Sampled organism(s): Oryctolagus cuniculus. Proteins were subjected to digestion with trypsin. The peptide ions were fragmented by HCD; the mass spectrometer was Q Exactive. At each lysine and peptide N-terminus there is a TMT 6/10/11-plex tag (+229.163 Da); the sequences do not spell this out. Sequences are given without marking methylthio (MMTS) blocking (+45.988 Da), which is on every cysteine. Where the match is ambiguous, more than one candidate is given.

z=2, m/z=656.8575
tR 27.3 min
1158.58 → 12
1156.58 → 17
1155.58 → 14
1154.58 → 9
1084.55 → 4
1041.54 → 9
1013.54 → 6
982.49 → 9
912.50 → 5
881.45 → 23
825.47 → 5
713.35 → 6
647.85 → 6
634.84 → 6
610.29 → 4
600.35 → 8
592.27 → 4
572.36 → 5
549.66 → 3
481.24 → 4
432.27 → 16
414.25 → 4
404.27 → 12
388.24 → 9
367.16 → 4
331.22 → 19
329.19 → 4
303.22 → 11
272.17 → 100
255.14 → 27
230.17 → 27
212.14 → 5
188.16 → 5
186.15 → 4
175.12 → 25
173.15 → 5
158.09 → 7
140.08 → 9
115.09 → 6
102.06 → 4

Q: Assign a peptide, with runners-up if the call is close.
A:
1. TTPAGPASEPR 99%

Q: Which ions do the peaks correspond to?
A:
y1	175.12
y2	272.17
y7	713.35
y9	881.45
y10	982.49
b1	331.22
b2	432.27
b4	600.35
b7	825.47
b8	912.50
b9	1041.54
y1-NH3	158.09
y2-NH3	255.14
b2-H2O	414.25
a1	303.22
a2	404.27
a4	572.36
a9	1013.54
precursor-H2O²⁺	647.85
int. PAGPAS	481.24
imm E	102.06
intact tag	230.17

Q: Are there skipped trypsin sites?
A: No missed sites.

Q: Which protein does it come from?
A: Taxilin beta (TXLNB, G1TB60), residues 553 to 563.

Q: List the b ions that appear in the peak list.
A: b1, b2, b4, b7, b8 and b9.

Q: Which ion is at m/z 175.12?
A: Ion y1 is the peak at m/z 175.12: the last residue (R), charge 1+.